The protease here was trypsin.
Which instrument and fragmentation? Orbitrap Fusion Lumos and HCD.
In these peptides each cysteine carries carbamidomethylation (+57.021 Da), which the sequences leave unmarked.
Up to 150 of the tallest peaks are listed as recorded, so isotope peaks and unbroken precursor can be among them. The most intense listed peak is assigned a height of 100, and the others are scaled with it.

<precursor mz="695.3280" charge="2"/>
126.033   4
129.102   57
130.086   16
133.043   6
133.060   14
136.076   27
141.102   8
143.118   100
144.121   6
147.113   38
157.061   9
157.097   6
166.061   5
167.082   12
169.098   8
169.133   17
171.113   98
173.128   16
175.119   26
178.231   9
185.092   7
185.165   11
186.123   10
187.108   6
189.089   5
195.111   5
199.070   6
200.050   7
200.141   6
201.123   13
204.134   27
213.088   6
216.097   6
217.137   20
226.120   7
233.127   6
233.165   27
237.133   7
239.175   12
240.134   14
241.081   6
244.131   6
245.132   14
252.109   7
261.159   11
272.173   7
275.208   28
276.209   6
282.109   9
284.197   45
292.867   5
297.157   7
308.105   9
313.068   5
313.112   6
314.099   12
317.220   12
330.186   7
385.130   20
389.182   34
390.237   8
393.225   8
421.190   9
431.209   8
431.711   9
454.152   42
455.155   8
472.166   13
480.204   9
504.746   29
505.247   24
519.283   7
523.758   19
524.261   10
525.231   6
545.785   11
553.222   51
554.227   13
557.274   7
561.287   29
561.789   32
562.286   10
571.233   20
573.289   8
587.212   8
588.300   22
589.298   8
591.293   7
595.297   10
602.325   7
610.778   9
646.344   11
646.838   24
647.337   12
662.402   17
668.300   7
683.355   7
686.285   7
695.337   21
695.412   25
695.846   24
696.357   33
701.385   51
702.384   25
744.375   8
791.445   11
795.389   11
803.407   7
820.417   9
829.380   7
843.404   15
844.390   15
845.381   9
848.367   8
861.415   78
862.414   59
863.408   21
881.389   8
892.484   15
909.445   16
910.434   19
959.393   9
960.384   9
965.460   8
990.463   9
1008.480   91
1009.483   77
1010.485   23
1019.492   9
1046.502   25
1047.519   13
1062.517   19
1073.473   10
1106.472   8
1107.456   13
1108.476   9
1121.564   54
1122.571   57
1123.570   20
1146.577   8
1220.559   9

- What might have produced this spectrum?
  - AVLFCLS[Phospho]EDKK 99%

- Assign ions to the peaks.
  129.102 (y1-H2O); 130.086 (y1-NH3); 133.043 (immonium C(cam)); 143.118 (a2); 144.121 (a2 isotope); 147.113 (y1); 171.113 (b2); 275.208 (y2); 276.209 (y2 isotope); 284.197 (b3); 390.237 (y3); 421.190 (LFC internal); 431.209 (y7-H3PO4++); 480.204 (y7++); 504.746 (y8-H3PO4++); 505.247 (y8-H3PO4++ isotope); 519.283 (y4); 561.287 (y9-H3PO4++); 561.789 (y9-H3PO4++ isotope); 562.286 (y9-H3PO4++ 2nd isotope); 573.289 (b5-H2O); 588.300 (y5-H3PO4); 589.298 (y5-H3PO4 isotope); 591.293 (b5); 646.344 (prec-H3PO4++); 686.285 (y5); 701.385 (y6-H3PO4); 702.384 (y6-H3PO4 isotope); 861.415 (y7-H3PO4); 862.414 (y7-H3PO4 isotope); 959.393 (y7); 1008.480 (y8-H3PO4); 1009.483 (y8-H3PO4 isotope); 1010.485 (y8-H3PO4 2nd isotope); 1106.472 (y8); 1121.564 (y9-H3PO4); 1122.571 (y9-H3PO4 isotope); 1123.570 (y9-H3PO4 2nd isotope)

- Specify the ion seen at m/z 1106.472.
  m/z 1106.472 corresponds to y8, i.e. the last 8 residues (FCLSEDKK), charge 1+.